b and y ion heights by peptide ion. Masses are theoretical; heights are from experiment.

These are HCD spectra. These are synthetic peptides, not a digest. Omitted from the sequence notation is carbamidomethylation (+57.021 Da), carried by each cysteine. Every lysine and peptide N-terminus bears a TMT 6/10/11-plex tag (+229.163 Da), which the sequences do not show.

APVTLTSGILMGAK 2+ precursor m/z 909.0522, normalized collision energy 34
301.207 100 b1
376.276 31 y1
398.260 6 b2
447.313 11 y2
497.328 17 b3
504.334 36 y3
598.376 18 b4
635.375 24 y4
711.460 14 b5
748.459 24 y5
758.952 4 y13²⁺
812.508 9 b6
861.543 4 y6
899.540 6 b7
918.564 13 y7
956.561 8 b8
1005.596 15 y8
1069.646 8 b9
1106.644 14 y9
1182.729 6 b10
1219.728 5 y10
1313.770 3 b11
1320.776 7 y11
1370.792 1 b12
1419.844 1 y12
1441.829 1 b13
1516.897 16 y13

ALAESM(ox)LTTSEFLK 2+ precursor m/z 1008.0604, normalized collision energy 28
301.207 50 b1
376.276 100 y1
414.291 75 b2
485.328 75 b3
489.360 50 y2
614.371 75 b4
636.428 25 y3
701.403 25 b5
852.503 25 y5
953.551 25 y6
961.523 25 b7
1054.598 25 y7

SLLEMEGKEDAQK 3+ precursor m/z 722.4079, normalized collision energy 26
317.202 10 b1
376.276 17 y1
430.286 8 b2
504.334 7 y2
543.370 10 b3
575.371 56 y3
588.853 4 y6²⁺
617.364 47 y7²⁺
672.413 15 b4
673.891 11 b8²⁺
681.885 10 y8²⁺
690.398 15 y4
738.413 18 b9²⁺
747.405 27 y9²⁺
795.926 100 b10²⁺
803.453 5 b5
811.927 15 y10²⁺
819.441 6 y5
831.445 8 b11²⁺
868.469 13 y11²⁺
895.474 11 b12²⁺
925.011 13 y12²⁺
932.496 14 b6

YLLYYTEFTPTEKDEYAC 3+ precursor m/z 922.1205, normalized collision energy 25
179.048 51 y1
250.086 49 y2
413.149 16 y3
542.192 5 y4
619.402 13 b3
671.313 100 y9²⁺
721.837 22 y10²⁺
782.465 35 b4
795.371 5 y11²⁺
945.528 29 b5
1014.476 14 y6
1046.576 13 b6
1054.571 20 b13²⁺
1175.619 49 b7
1176.606 39 b15²⁺
1258.138 31 b16²⁺
1293.656 19 b17²⁺
1322.687 8 b8
1341.619 63 y9
1423.735 20 b9
1442.667 9 y10

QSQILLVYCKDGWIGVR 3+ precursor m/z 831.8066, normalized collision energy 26
175.119 33 y1
331.209 11 y3
358.229 22 b1
573.319 22 b3
686.403 33 b4
687.394 100 y6
741.890 11 y10²⁺
791.424 11 y11²⁺
799.488 33 b5
904.013 67 b11²⁺
904.508 78 y13²⁺
912.572 33 b6
1011.640 22 b7
1025.563 22 b13²⁺
1068.595 33 y16²⁺
1159.678 11 y8
1160.150 22 b16²⁺
1482.772 11 y10

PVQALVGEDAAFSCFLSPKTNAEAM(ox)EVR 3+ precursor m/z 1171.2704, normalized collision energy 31
175.119 36 y1
274.187 36 y2
426.291 27 b2
554.350 36 b3
621.302 18 y5
625.387 45 b4
738.471 64 b5
745.895 45 y11²⁺
789.411 36 y12²⁺
837.540 100 b6
845.953 18 y13²⁺
1023.604 27 b8
1116.553 27 y17²⁺
1138.631 73 b9
1187.590 45 y19²⁺
1209.668 18 b10
1280.705 36 b11
1338.136 36 y22²⁺
1387.670 18 y23²⁺
1427.773 27 b12
1446.254 18 b23²⁺
1490.783 27 y11
1514.805 18 b13
1577.815 18 y12

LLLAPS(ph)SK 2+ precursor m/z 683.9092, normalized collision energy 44
343.254 91 b1
376.276 24 y1
456.338 100 b2
463.308 22 y2
569.422 60 b3
640.460 32 b4

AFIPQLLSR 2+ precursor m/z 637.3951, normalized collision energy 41
175.119 36 y1
262.151 8 y2
301.207 42 b1
357.219 2 y6²⁺
375.235 6 y3
448.276 74 b2
488.319 6 y4
561.360 100 b3
616.378 3 y5
658.413 1 b4
713.430 50 y6
786.471 39 b5
826.515 11 y7
899.555 9 b6
973.583 20 y8
1012.639 2 b7

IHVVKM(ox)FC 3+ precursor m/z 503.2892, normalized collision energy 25
179.048 47 y1
240.660 19 b2²⁺
290.194 54 b3²⁺
326.117 40 y2
339.729 35 b4²⁺
343.254 7 b1
415.709 2 y4²⁺
465.243 9 y5²⁺
473.152 19 y3
480.313 78 b2
514.777 12 y6²⁺
518.358 100 b5²⁺
579.382 29 b3
583.307 2 y7²⁺
591.875 64 b6²⁺
665.409 49 b7²⁺
678.450 3 b4
830.410 53 y4
929.479 24 y5